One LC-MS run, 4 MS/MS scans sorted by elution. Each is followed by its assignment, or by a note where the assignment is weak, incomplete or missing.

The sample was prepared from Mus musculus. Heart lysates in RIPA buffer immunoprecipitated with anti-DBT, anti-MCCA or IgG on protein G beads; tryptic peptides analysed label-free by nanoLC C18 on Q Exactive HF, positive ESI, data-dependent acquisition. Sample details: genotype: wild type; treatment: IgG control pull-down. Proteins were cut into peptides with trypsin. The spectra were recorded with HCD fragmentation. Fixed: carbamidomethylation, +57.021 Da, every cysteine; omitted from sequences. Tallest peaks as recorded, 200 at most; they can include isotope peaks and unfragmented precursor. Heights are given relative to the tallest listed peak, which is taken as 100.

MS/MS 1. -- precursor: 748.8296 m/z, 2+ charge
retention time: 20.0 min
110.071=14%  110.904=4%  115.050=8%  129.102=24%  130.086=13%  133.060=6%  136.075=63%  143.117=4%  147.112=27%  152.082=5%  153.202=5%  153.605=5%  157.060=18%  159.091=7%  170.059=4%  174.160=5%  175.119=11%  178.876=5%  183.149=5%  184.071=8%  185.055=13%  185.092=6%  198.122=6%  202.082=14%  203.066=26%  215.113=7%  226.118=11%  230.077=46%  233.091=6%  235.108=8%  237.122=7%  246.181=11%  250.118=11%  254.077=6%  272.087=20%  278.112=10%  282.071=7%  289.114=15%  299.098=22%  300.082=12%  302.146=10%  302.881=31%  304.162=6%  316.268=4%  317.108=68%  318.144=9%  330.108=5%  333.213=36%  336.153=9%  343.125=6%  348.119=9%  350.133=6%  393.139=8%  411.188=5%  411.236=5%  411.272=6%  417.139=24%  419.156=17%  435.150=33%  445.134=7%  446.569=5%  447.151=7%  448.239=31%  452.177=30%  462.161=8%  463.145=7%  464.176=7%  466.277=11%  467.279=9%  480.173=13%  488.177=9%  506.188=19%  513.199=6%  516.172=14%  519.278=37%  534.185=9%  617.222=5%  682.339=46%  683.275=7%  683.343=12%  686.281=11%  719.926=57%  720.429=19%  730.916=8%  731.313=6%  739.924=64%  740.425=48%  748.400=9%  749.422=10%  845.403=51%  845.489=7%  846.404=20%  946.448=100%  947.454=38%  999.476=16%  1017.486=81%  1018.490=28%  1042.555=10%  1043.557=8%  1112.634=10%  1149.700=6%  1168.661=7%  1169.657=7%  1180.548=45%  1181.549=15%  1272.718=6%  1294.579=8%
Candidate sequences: {"SN(+0.98)NYATYYADSVK": "55%", "SNN(+0.98)YATYYADSVK": "40%"}
Too few site-determining ions to place the modification firmly.
What each peak is, taking the likeliest candidate: y1 (147.11) | y2 (246.18) | y3 (333.21) | y4 (448.24) | y5 (519.28) | y6 (682.34) | y7 (845.40) | y8 (946.45) | y9 (1017.49) | y10 (1180.55) | b2 (203.07) | b3 (317.11) | b4 (480.17) | y1-H2O (129.10) | y1-NH3 (130.09) | y9-H2O (999.48) | b2-H2O (185.06) | b3-H2O (299.10) | b3-NH3 (300.08) | b4-H2O (462.16) | b4-NH3 (463.15) | b5-NH3 (534.19) | a3 (289.11) | a4 (452.18) | internal N(+0.98)N-CO (202.08) | internal N(+0.98)N (230.08) | internal YA (235.11) | internal NY-CO (250.12) | internal NY (278.11) | internal YAT-H2O (318.14) | internal YAT (336.15) | internal YAD (350.13) | internal N(+0.98)NY (393.14) | internal N(+0.98)NYA (464.18) | internal YYAD (513.20) | imm(Y) (136.08) | y6 13C (683.34) | y7 13C (846.40) | y8 13C (947.45) | y9 13C (1018.49) | y10 13C (1181.55)

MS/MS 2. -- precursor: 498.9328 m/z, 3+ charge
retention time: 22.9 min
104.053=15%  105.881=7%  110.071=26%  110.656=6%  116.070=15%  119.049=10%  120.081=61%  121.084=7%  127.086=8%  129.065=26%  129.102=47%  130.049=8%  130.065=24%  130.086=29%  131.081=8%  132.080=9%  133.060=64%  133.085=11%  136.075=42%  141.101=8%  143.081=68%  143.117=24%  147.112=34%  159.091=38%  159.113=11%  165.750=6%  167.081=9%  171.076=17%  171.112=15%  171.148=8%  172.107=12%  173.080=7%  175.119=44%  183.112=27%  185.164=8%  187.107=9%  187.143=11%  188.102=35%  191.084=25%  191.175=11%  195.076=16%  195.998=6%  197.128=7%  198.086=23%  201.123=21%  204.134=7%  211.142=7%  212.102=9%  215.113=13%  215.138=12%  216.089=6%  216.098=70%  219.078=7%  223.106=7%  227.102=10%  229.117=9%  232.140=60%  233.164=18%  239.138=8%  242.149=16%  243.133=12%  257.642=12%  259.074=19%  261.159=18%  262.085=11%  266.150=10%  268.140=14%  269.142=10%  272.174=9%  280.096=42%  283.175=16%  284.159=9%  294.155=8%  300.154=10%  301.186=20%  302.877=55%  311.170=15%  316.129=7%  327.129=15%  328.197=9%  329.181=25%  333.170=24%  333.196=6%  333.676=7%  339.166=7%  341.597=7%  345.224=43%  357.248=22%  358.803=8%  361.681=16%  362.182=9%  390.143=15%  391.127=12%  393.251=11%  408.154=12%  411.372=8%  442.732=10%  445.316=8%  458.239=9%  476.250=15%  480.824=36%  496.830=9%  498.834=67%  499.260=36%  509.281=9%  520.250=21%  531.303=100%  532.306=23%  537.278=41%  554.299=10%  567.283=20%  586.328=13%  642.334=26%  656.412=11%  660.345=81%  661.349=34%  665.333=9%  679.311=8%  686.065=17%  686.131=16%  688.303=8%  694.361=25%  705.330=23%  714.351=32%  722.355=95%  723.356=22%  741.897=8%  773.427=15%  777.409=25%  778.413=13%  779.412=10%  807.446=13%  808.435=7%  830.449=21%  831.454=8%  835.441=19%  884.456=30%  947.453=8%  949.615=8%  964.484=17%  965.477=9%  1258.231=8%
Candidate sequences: {"(+26.02)-QRPEQGLEWIGR": "30%"}
What each peak is: y1 (175.12) | y2 (232.14) | y3 (345.22) | y4 (531.30) | y5 (660.35) | y6 (773.43) | y7 (830.45) | b4 (537.28) | b5 (665.33) | b5²⁺ (333.17) | b6 (722.36) | b6²⁺ (361.68) | b7 (835.44) | b8 (964.48) | y2-NH3 (215.11) | y3-NH3 (328.20) | y4-NH3²⁺ (257.64) | y5-H2O (642.33) | b2-NH3 (294.16) | b4-NH3 (520.25) | b6-NH3 (705.33) | b8-NH3 (947.45) | a1 (127.09) | a4 (509.28) | a6 (694.36) | a7 (807.45) | internal GLE (300.15) | imm(W) (159.09) | b5²⁺ 13C (333.68) | b6²⁺ 13C (362.18) | y4 13C (532.31) | y5 13C (661.35) | b6 13C (723.36) | y7 13C (831.45)

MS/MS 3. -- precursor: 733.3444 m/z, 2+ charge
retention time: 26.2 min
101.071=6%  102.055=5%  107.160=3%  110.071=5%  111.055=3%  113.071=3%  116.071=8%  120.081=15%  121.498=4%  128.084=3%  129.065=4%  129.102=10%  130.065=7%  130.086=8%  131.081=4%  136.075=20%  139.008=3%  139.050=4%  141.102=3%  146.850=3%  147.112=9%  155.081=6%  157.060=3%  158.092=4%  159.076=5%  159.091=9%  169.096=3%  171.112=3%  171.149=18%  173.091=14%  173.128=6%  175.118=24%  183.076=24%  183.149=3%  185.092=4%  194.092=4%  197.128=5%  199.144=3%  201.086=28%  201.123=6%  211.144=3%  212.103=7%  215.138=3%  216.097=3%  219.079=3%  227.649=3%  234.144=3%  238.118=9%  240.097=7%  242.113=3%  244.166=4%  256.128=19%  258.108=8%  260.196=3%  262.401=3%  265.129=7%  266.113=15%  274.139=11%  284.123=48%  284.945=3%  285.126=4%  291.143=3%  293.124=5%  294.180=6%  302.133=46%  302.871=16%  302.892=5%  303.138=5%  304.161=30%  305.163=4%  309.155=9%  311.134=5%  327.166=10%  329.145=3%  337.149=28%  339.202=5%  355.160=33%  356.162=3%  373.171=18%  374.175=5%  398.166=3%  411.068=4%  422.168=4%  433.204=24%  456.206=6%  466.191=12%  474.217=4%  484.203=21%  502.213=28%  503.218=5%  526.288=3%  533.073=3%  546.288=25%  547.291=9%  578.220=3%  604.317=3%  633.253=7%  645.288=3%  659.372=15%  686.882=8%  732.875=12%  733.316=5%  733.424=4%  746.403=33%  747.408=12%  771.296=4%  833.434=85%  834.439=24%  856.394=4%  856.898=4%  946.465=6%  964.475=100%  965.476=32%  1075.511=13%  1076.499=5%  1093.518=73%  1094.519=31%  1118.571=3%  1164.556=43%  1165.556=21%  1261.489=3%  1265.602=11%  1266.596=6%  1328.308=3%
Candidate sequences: {"(+42.01)-TGTAEMSSILEER": "90%"}
What each peak is: y1 (175.12) | y2 (304.16) | y3 (433.20) | y4 (546.29) | y5 (659.37) | y6 (746.40) | y7 (833.43) | y8 (964.48) | y9 (1093.52) | y10 (1164.56) | y11 (1265.60) | b2 (201.09) | b3 (302.13) | b4 (373.17) | b5 (502.21) | b6 (633.25) | y1-NH3 (158.09) | y8-H2O (946.47) | y9-H2O (1075.51) | y9-NH3 (1076.50) | b2-H2O (183.08) | b3-H2O (284.12) | b4-H2O (355.16) | b5-H2O (484.20) | a1 (116.07) | a2 (173.09) | a3 (274.14) | a5 (474.22) | internal GT-CO (131.08) | internal GT (159.08) | internal SI-CO (173.13) | internal SI (201.12) | internal MS (219.08) | imm(E) (102.06) | b3-H2O 13C (285.13) | b3 13C (303.14) | y2 13C (305.16) | b4-H2O 13C (356.16) | b4 13C (374.18) | b5 13C (503.22) | y4 13C (547.29) | y6 13C (747.41) | y7 13C (834.44) | y8 13C (965.48) | y9 13C (1094.52) | y10 13C (1165.56) | y11 13C (1266.60)

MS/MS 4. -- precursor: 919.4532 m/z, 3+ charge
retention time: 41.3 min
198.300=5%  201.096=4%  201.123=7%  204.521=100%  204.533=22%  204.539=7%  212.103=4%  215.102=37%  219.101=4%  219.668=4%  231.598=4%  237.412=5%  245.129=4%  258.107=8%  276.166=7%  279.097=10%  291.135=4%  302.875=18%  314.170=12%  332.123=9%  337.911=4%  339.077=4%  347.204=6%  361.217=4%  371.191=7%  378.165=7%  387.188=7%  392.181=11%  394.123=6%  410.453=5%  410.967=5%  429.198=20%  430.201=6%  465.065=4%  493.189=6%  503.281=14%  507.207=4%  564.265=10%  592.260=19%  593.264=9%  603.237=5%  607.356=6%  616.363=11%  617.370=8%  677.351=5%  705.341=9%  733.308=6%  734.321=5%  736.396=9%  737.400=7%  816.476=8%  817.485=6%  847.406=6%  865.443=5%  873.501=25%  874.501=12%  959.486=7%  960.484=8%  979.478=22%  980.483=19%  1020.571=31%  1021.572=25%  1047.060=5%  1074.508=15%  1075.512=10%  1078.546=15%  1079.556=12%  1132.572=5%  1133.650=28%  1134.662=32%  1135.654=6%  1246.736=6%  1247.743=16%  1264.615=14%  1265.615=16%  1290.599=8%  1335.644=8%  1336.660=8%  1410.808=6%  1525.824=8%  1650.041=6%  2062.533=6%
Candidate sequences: {"APSYGAGELLDFSLADAVNQ(+0.98)EFLATR": "85%"}
What each peak is: y2 (276.17) | y3 (347.20) | y5 (607.36) | y6 (736.40) | y7 (865.44) | y8 (979.48) | y9 (1078.55) | y11 (1264.62) | y12 (1335.64) | b8 (733.31) | b10 (959.49) | b11 (1074.51) | y10-NH3 (1132.57) | b13-H2O (1290.60) | y6 13C (737.40) | b10 13C (960.48) | y8 13C (980.48) | b11 13C (1075.51) | y9 13C (1079.56) | y11 13C (1265.62)